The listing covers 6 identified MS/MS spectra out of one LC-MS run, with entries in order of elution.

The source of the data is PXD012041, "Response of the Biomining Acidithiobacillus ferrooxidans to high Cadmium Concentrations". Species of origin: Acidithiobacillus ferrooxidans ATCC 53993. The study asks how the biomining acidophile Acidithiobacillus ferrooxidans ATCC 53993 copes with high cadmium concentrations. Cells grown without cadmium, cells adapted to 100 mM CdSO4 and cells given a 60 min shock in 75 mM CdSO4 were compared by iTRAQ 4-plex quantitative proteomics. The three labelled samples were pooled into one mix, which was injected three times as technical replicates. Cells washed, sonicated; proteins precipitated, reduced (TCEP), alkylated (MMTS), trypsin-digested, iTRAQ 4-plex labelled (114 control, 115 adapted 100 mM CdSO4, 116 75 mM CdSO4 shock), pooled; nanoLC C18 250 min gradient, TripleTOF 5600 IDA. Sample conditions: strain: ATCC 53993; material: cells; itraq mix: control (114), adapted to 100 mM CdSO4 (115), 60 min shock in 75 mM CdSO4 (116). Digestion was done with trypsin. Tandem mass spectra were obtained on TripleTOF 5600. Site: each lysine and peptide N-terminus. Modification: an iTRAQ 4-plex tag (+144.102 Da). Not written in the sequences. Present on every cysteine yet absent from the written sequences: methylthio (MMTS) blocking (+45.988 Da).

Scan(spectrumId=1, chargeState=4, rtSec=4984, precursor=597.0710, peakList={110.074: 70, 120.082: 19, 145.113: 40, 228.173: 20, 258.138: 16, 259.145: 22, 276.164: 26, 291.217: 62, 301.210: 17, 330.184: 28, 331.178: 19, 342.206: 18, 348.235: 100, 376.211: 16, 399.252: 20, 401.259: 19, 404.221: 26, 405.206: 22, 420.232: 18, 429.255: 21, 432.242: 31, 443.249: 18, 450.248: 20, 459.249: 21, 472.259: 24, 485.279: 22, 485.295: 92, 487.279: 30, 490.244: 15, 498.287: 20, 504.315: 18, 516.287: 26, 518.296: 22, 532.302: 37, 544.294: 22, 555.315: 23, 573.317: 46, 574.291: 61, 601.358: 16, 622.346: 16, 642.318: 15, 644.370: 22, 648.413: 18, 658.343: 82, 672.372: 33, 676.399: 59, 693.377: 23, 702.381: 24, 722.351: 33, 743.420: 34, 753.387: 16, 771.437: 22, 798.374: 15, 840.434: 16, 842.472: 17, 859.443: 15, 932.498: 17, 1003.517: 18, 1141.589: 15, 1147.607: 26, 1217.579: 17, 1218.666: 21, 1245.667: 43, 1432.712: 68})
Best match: AGMKPTSEGVADFLAHHGK
Estimated confidence: probable
Molecular formula: C97[13C]9H169N28[15N]3O29S
Calculated mass: 2384.2636 Da
Matched intensity: 31%
Bonds covered: 7 of 18
Labelled peaks: 348.235 y2; 485.295 y3; 110.074 imm H; 1432.712 b12; 291.217 y1; 676.399 b4; 1147.607 b9; 472.259 b7-H2O++; 120.082 imm F; 648.413 a4; 376.211 a3; 622.346 y4

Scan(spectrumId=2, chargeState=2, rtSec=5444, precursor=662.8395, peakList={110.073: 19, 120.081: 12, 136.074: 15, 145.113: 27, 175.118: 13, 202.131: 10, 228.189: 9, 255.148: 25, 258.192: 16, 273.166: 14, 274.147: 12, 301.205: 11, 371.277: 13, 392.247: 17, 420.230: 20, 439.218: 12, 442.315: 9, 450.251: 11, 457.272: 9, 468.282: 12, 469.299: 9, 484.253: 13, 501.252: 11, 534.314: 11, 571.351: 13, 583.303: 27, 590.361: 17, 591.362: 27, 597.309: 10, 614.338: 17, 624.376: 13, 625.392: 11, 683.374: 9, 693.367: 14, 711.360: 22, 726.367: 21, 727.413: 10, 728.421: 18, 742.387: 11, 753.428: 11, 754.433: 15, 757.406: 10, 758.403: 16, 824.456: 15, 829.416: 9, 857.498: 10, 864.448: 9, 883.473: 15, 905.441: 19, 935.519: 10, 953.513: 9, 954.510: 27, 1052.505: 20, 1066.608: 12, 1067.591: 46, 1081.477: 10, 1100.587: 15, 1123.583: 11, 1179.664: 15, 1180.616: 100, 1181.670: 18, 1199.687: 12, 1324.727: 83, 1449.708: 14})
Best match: GAFYQLYYR
Estimated confidence: secure
Molecular formula: C62[13C]3H89N14[15N]O15
Calculated mass: 1323.6734 Da
Matched intensity: 23%
Bonds covered: 7 of 8
Labelled peaks: 583.303 b4; 711.360 b5; 420.230 b3; 1052.505 y7; 905.441 y6; 614.338 y4; 392.247 a3; 136.074 imm Y; 824.456 b6; 273.166 b2; 175.118 y1; 120.081 imm F; 501.252 y3; 742.387 y5; 202.131 b1; 597.309 y4-NH3

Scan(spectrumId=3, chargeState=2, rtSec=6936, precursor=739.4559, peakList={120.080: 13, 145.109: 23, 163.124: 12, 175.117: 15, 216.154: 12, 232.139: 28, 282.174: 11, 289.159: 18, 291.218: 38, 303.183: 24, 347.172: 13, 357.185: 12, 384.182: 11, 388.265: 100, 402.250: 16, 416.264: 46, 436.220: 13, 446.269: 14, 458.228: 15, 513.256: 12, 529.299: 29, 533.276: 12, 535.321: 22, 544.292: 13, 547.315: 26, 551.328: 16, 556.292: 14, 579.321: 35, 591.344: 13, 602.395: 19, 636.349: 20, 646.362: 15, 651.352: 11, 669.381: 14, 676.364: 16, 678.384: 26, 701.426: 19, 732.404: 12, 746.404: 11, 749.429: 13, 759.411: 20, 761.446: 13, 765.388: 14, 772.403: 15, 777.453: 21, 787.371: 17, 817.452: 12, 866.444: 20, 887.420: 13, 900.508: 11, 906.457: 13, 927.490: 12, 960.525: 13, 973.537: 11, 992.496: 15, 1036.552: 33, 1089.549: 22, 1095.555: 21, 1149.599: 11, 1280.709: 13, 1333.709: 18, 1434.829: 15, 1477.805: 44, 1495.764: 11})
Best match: ASIYVVVTLPK
Estimated confidence: secure
Molecular formula: C65[13C]6H120N14[15N]2O17
Calculated mass: 1476.9159 Da
Matched intensity: 29%
Bonds covered: 8 of 10
Labelled peaks: 388.265 y2; 416.264 b3; 291.218 y1; 579.321 b4; 678.384 b5; 303.183 b2; 145.109 intact tag; 777.453 b6; 602.395 y4; 551.328 a4

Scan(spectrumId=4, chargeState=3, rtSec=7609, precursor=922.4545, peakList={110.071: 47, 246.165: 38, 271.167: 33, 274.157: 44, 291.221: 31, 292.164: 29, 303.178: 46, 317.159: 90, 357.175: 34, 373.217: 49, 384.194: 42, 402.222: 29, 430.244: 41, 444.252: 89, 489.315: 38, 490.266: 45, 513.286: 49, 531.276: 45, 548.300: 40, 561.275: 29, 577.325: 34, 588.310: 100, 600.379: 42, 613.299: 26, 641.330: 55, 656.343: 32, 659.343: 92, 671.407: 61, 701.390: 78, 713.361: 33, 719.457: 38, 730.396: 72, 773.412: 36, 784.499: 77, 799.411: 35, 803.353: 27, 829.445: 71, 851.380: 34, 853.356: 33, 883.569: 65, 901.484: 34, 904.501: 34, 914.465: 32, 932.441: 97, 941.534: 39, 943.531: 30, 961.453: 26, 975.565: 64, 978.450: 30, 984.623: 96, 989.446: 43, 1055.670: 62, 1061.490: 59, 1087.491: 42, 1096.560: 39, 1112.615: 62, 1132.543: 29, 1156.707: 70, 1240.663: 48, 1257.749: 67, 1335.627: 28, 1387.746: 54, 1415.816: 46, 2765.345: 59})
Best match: GDLPEGMENPGHFQHAADLVAFIR
Estimated confidence: probable
Molecular formula: C120[13C]3H185N34[15N]O36S
Calculated mass: 2764.3513 Da
Matched intensity: 21%
Bonds covered: 9 of 23
Labelled peaks: 317.159 b2; 444.252 y8-NH3++; 975.565 y9; 1112.615 y10; 1387.746 y12; 1240.663 y11; 110.071 imm H; 1087.491 b9; 430.244 b3; 548.300 y10-NH3++; 713.361 b6; 656.343 b5

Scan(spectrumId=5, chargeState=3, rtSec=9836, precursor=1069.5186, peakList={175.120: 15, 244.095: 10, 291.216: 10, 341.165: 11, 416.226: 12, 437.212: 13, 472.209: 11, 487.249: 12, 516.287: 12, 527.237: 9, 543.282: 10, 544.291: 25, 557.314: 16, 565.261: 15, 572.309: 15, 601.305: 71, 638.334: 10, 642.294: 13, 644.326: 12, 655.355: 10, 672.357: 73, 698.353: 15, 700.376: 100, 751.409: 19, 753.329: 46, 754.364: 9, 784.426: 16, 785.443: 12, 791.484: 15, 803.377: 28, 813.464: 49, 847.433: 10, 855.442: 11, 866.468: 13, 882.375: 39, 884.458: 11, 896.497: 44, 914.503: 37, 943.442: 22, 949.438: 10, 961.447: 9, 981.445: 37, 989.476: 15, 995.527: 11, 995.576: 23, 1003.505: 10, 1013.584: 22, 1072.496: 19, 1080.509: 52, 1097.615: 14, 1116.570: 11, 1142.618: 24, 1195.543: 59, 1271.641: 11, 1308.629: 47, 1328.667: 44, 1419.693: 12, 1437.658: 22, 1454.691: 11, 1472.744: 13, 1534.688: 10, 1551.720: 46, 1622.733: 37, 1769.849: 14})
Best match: VENNAMWTLFSPNETPDLHDLTGSAFR
Estimated confidence: probable
Molecular formula: C139[13C]3H212N37[15N]O45S
Calculated mass: 3205.5260 Da
Matched intensity: 18%
Bonds covered: 10 of 26
Labelled peaks: 601.305 b4; 1328.667 y12; 803.377 b6; 751.409 y7; 1072.496 b8-H2O; 989.476 b7; 175.120 y1; 1769.849 y16; 1419.693 b11-H2O; 1116.570 y10; 638.334 y6; 1003.505 y9
Looks chimeric with: VGNEGVITVEEGSGLANELDVVEGMQFDR, charge 3, m/z 1069.86; its peaks: 544.291 b4; 700.376 b6; 813.464 b7; 882.375 y7; 981.445 y8; 1013.584 b9; 1142.618 b10; 1195.543 y10; 1308.629 y11; 1472.744 b14; 1551.720 y13

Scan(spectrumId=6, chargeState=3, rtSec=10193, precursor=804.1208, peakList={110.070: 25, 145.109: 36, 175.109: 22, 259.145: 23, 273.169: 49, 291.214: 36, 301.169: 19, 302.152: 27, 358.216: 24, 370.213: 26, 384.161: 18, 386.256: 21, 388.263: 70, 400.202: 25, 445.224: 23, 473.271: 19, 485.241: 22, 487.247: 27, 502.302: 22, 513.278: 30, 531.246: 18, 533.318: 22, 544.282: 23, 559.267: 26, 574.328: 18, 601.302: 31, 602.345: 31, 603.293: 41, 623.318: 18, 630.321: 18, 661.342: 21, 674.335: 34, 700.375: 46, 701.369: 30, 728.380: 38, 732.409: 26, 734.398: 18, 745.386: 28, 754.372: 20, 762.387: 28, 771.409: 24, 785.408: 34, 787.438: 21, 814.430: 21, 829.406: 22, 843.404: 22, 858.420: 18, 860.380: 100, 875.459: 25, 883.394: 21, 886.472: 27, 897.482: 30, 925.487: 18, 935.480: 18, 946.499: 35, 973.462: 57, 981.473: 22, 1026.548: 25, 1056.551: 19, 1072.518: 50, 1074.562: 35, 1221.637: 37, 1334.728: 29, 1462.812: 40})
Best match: SEQNAADLVIILITGPENPK
Estimated confidence: probable
Molecular formula: C101[13C]6H180N26[15N]2O34
Calculated mass: 2409.3359 Da
Matched intensity: 27%
Bonds covered: 10 of 19
Labelled peaks: 860.380 b7; 388.263 y2; 973.462 b8; 1072.518 b9; 603.293 b4; 145.109 intact tag; 291.214 y1; 674.335 b5; 785.408 y6; 886.472 y7; 502.302 y3